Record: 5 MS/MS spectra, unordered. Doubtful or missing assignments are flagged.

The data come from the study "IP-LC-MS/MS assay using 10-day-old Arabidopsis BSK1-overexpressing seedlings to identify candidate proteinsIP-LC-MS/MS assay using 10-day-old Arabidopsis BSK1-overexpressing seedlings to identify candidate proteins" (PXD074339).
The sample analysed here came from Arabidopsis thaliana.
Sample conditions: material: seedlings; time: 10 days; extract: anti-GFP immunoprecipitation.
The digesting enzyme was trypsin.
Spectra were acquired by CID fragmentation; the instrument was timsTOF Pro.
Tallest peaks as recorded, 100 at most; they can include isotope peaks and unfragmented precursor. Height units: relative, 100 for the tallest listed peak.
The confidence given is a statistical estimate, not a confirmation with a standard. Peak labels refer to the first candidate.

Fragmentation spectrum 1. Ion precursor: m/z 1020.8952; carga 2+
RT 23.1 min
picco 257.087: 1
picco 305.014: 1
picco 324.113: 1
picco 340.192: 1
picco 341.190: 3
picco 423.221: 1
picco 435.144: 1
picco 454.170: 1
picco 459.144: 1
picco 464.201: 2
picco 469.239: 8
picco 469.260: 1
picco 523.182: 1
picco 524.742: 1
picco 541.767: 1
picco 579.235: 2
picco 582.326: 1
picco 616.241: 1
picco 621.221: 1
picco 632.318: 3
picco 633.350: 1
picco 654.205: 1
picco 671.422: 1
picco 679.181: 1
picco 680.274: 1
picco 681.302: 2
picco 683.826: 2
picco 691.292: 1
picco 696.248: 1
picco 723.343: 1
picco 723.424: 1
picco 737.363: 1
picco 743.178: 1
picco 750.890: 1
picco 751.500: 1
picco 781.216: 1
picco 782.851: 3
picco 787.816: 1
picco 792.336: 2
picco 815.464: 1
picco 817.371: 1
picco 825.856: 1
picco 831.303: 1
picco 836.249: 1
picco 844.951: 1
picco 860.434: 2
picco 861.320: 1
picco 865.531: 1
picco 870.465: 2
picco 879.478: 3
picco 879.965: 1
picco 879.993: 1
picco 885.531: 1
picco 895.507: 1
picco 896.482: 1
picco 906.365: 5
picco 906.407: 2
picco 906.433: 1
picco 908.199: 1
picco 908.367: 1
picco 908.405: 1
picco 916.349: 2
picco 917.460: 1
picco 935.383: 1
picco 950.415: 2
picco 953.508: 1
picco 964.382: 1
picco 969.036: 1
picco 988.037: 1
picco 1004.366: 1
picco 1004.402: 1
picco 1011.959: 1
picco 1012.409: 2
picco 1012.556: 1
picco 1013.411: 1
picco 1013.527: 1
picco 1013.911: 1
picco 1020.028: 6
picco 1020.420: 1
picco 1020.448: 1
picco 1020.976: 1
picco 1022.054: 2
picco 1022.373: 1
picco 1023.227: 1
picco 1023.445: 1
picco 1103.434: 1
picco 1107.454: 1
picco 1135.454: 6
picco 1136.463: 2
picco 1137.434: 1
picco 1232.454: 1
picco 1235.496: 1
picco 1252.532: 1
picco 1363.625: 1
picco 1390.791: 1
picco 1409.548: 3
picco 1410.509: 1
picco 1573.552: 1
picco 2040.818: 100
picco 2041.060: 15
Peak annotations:
| m/z | ion |
|---|---|
| 464.201 | y3 +EC[Carbamidomethyl]R |
| 579.235 | y4 +D |
| 680.274 | y5 +T |
| 1409.548 | y11 |
| 340.192 | b3 +PLE |
| 469.239 | b4 +E |
| 792.336 | b6 +YC[Carbamidomethyl] |
| 1135.454 | b9 +NDN |
| 1232.454 | y10-NH3 |
| 616.241 | y10-H2O²⁺ |
| 1004.366 | b8-NH3 |
| 1107.454 | a9 |
| 1012.409 | prec-NH3²⁺ |
| 2040.818 | prec |
| 1136.463 | b9 iso1 |
Proposed peptide: PLEEYC[Carbamidomethyl]NDNPETDEC[Carbamidomethyl]R
ID confidence: fairly confident
Matched intensity: 53% | Species: Arabidopsis thaliana

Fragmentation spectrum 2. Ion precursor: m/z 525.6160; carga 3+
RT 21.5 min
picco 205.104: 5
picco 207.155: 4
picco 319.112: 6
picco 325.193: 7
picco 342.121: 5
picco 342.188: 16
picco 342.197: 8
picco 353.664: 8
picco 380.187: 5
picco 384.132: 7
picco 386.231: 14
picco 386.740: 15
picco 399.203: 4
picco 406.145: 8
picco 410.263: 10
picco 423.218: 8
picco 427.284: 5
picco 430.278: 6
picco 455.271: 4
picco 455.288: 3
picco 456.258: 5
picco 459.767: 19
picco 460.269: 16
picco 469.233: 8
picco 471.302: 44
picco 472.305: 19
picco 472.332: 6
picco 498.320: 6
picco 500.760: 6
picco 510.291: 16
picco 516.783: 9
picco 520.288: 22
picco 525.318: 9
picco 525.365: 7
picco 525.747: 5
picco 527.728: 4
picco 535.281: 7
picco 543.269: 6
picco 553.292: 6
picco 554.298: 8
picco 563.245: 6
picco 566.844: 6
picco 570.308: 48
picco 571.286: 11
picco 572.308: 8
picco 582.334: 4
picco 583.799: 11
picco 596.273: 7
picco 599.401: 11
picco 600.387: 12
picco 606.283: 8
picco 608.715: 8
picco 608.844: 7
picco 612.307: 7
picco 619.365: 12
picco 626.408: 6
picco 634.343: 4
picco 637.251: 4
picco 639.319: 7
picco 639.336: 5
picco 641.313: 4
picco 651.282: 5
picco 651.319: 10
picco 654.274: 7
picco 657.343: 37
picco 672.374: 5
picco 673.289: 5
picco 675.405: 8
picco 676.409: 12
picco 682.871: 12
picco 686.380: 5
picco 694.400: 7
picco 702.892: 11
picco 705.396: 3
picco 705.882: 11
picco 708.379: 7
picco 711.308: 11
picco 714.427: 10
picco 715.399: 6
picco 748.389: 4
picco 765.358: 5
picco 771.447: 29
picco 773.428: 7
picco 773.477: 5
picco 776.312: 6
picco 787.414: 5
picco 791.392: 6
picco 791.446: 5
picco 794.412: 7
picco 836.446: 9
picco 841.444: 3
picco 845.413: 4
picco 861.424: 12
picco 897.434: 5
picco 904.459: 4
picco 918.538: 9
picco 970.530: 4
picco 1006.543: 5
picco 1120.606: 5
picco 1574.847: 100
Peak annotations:
| m/z | ion |
|---|---|
| 471.302 | y5 |
| 599.401 | y6 +K |
| 714.427 | y7 +D |
| 771.447 | y8 +G |
| 386.231 | y8²⁺ |
| 459.767 | y9²⁺ +F |
| 342.188 | b3 +RGQ |
| 455.271 | b4 +I |
| 570.308 | b5 +N[Deamidated] |
| 657.343 | b6 +S |
| 861.424 | b8 +FG |
| 672.374 | y13-H2O²⁺ |
| 639.319 | b6-H2O |
| 705.882 | b14-H2O²⁺ |
| 427.284 | a4 |
| 1574.847 | prec |
| 460.269 | y9²⁺ iso1 |
| 472.305 | y5 iso1 |
Proposed peptide: RGQIN[Deamidated]SFGDKPGGLK
ID confidence: fairly confident
Matched intensity: 42%

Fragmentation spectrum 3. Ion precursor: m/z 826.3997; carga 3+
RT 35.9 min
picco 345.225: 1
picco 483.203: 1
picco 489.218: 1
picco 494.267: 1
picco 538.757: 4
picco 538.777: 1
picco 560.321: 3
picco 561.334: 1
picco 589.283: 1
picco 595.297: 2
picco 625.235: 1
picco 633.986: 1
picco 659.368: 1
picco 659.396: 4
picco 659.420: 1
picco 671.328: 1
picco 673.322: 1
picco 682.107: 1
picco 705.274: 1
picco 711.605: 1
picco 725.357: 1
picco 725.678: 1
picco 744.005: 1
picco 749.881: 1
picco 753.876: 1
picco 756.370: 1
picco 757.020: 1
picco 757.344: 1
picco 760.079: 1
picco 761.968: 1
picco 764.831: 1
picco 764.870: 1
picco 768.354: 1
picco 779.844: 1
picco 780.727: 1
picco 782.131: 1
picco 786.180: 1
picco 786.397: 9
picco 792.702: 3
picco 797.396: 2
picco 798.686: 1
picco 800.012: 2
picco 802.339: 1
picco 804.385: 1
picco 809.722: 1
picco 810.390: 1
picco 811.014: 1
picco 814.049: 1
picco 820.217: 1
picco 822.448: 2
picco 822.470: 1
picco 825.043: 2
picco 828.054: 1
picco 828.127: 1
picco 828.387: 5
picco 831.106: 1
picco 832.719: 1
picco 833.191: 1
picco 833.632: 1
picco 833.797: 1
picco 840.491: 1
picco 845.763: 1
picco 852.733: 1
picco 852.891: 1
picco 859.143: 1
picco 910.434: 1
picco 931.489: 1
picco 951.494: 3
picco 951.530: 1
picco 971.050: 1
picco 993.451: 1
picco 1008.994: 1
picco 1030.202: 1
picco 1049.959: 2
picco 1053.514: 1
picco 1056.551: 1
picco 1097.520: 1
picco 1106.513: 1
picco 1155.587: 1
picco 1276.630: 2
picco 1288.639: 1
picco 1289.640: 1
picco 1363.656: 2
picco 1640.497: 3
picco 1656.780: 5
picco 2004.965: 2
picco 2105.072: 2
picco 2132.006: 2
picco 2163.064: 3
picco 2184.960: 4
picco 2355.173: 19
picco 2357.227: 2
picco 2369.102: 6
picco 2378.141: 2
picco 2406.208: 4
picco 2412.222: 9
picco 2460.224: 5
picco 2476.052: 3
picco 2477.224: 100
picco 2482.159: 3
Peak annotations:
| m/z | ion |
|---|---|
| 345.225 | y3 +GLR |
| 560.321 | y5 +SQ |
| 659.396 | y6 +V |
| 822.448 | y7 +Y |
| 951.494 | y8 +E |
| 1288.639 | y11 +SSY |
| 786.397 | y14²⁺ +AVL |
| 2105.072 | y19 |
| 2406.208 | y22 +PM[Oxidation]G |
| 489.218 | b10²⁺ |
| 538.757 | b11²⁺ +V |
| 595.297 | b12²⁺ +L |
| 1276.630 | b13 +S |
| 1363.656 | b14 +S |
| 828.387 | b16²⁺ +YE |
| 2004.965 | b19 +YVS |
| 1097.520 | y9-NH3 |
| 673.322 | b14-H2O²⁺ |
| 2477.224 | prec |
| 1289.640 | y11 iso1 |
Proposed peptide: APM[Oxidation]GTGTHHAVLSSYEYVSQGLR
ID confidence: confident
Matched intensity: 52%

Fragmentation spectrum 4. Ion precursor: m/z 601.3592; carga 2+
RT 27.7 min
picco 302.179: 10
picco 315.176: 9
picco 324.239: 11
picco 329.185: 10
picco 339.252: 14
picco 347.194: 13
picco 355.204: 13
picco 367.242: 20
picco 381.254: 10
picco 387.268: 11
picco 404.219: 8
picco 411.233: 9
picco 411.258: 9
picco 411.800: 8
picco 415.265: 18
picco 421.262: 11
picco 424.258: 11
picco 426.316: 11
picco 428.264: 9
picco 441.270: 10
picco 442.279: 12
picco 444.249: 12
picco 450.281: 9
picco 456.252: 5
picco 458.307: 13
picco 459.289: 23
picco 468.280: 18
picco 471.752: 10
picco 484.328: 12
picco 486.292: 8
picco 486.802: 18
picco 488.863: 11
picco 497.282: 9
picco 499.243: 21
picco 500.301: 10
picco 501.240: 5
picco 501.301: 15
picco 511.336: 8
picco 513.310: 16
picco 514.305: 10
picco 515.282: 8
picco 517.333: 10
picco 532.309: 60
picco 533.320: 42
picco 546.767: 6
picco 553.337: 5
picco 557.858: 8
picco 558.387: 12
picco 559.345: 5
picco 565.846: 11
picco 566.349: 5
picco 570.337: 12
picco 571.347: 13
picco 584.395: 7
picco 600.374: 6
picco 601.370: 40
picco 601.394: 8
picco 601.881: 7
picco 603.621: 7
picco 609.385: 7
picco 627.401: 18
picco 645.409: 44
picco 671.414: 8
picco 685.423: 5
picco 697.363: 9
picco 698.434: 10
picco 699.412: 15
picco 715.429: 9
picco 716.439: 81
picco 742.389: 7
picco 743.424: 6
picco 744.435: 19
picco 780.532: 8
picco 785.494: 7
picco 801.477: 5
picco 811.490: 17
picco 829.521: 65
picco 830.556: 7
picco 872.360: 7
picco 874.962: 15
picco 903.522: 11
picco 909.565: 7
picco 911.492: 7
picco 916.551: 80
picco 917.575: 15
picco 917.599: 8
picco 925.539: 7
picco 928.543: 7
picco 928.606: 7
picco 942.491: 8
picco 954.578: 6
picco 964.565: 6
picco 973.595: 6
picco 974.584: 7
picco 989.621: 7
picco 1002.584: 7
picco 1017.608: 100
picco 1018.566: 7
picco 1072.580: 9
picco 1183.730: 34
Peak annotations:
| m/z | ion |
|---|---|
| 347.194 | y3 +EAK |
| 532.309 | y4 +K[Carbamidomethyl] |
| 645.409 | y5 +L |
| 716.439 | y6 +A |
| 829.521 | y7 +L |
| 415.265 | y7²⁺ |
| 916.551 | y8 +S |
| 1017.608 | y9 +T |
| 565.846 | y10²⁺ +L |
| 486.292 | b5 |
| 428.264 | b8²⁺ +ALK[Carbamidomethyl] |
| 329.185 | y3-H2O |
| 514.305 | y4-H2O |
| 515.282 | y4-NH3 |
| 698.434 | y6-H2O |
| 699.412 | y6-NH3 |
| 811.490 | y7-H2O |
| 500.301 | y9-H2O²⁺ |
| 355.204 | b4-H2O |
| 468.280 | b5-H2O |
| 566.349 | y10²⁺ iso1 |
Proposed peptide: ALTSLALK[Carbamidomethyl]EAK
ID confidence: leaning

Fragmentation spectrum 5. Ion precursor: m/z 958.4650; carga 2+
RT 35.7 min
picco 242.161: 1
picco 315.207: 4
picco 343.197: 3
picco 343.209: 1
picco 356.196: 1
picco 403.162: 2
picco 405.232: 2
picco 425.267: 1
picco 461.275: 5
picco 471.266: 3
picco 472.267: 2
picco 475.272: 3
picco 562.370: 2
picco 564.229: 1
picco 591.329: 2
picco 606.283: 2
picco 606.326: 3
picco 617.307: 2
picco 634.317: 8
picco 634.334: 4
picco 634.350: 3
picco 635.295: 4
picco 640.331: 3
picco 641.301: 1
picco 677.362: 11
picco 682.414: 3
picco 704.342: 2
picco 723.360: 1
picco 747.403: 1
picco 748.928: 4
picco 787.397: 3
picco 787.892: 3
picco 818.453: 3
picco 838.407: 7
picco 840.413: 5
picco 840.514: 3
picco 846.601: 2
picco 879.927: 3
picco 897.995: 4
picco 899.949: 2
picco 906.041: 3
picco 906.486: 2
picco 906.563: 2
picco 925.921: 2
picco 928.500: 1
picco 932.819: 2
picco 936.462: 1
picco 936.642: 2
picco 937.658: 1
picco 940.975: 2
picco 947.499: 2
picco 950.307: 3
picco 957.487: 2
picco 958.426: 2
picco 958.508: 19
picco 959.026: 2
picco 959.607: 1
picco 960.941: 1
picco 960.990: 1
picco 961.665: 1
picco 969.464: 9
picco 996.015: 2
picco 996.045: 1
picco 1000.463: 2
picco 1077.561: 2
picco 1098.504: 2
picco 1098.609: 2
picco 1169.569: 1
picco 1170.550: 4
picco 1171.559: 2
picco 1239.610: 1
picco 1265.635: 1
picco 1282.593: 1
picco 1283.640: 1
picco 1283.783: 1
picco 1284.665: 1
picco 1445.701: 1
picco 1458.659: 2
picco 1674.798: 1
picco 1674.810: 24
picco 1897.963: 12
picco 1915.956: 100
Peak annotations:
| m/z | ion |
|---|---|
| 461.275 | y4 |
| 677.362 | y6 +SE |
| 840.413 | y7 +Y |
| 969.464 | y8 +E |
| 1098.504 | y9 +E |
| 1445.701 | y12 +YLA |
| 723.360 | y12²⁺ |
| 1674.810 | y14 +TQ |
| 343.197 | b3 +[Carbamidomethyl]-AIT |
| 471.266 | b4 +Q |
| 634.317 | b5 +Y |
| 747.403 | b6 +L |
| 818.453 | b7 +A |
| 947.499 | b8 +E |
| 1239.610 | b10 +EY |
| 617.307 | b5-NH3 |
| 315.207 | a3 |
| 1915.956 | prec |
Proposed peptide: [Carbamidomethyl]-AITQYLAEEYSEKGEK
ID confidence: leaning